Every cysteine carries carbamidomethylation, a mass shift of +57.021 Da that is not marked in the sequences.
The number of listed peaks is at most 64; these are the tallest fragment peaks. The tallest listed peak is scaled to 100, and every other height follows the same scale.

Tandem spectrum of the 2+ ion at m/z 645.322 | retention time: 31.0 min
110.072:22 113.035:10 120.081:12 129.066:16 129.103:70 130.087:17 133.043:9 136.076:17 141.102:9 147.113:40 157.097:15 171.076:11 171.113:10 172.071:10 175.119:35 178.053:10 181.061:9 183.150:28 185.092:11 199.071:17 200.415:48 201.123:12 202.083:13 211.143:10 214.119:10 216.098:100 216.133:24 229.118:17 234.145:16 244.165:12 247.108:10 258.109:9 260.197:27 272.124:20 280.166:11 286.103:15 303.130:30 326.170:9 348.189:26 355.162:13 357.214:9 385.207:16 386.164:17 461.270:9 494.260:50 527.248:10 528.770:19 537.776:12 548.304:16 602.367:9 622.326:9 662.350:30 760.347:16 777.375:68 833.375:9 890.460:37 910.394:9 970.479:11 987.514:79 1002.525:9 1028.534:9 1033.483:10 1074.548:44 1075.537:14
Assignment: TNSPIDNSLNSK (0.99)
PTMs: none; Calculated monoisotopic mass: 1288.6259 Da; Share of listed intensity explained: 66%; Cleavages seen: 10 of 11; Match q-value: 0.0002; Protein match: Uncharacterized protein (GEV33_011119, A0A8J6LG42); Precursor neutral mass: 1288.629 Da
Fragment matches: 216.10 = b2, 987.51 = y9, 129.10 = y1-H2O, 777.38 = y7, 494.26 = y9++, 1074.55 = y10, 147.11 = y1, 890.46 = y8, 303.13 = b3, 662.35 = y6, 183.15 = int. PI-CO, 348.19 = y3, 216.13 = y2-H2O, 528.77 = y10-H2O++, 199.07 = b2-NH3, 130.09 = y1-NH3, 229.12 = int. ID, 234.15 = y2, 548.30 = y5, 760.35 = y7-NH3, 157.10 = int. SP-CO, 286.10 = b3-NH3, 202.08 = int. NS, 537.78 = y10++, 201.12 = int. SL, 185.09 = int. SP, 970.48 = y9-NH3, 211.14 = int. PI, 527.25 = int. PIDNS, 461.27 = y4, 326.17 = int. PID

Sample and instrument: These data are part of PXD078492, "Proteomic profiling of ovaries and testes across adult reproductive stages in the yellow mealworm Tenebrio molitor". The sample analysed here came from Tenebrio molitor. The study profiles the proteomes of adult yellow mealworm gonads to follow reproductive ageing. Ovaries and testes were taken from one eclosion cohort at 1, 20 and 50 days after eclosion: newly emerged adults, peak oviposition and post-peak. Sample conditions: material: ovary; time: 1 days post-eclosion. Proteins were subjected to digestion with trypsin. Spectra from Q Exactive HF, fragmentation method HCD.